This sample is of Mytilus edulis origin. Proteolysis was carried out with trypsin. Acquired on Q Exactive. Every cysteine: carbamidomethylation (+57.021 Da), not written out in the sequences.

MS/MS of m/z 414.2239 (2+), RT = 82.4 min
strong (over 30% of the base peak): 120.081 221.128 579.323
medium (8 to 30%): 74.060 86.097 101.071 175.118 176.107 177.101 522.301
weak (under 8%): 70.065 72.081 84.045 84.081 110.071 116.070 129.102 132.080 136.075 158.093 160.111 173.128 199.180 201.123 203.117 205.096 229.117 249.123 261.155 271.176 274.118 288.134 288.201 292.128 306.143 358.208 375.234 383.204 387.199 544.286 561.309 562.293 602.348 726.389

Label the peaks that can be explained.
m/z 175.12: y1
m/z 288.20: y2
m/z 375.23: y3
m/z 522.30: y4
m/z 579.32: y5
m/z 726.39: y6
m/z 249.12: b2
m/z 306.14: b3
m/z 158.09: y1-NH3
m/z 271.18: y2-NH3
m/z 358.21: y3-NH3
m/z 561.31: y5-H2O
m/z 562.29: y5-NH3
m/z 288.13: b3-H2O
m/z 74.06: a1
m/z 221.13: a2
m/z 173.13: int. SL-CO
m/z 177.10: int. FG-CO
m/z 201.12: int. SL
m/z 205.10: int. FG
m/z 274.12: int. GFS-H2O
m/z 292.13: int. GFS
m/z 86.10: Imm-L/I
m/z 120.08: Imm-F

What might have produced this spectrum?
TFGFSLR
Assignment confidence: confident

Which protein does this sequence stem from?
Letm1 RBD domain-containing protein (MEDL_48394, A0A8S3TZA9), residues 242 to 248.

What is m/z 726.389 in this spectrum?
The ion observed at m/z 726.389 is y6. It represents the last 6 residues (FGFSLR), charge 1+.

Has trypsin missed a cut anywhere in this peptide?
No, none.